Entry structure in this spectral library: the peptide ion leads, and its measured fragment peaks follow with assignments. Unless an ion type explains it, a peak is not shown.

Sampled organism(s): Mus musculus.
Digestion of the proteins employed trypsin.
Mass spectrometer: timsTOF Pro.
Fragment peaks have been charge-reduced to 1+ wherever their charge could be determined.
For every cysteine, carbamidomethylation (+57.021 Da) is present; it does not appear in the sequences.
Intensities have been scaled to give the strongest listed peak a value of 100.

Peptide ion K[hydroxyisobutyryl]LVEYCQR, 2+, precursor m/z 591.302
328.225 2 b2
427.292 8 b3
463.206 4 y3
556.337 2 b4
582.795 1 precursor-NH3++
755.314 19 y5
854.378 30 y6
949.450 2 y7-H2O
967.469 6 y7
1181.597 100 precursor
Confidence: fairly confident, 90%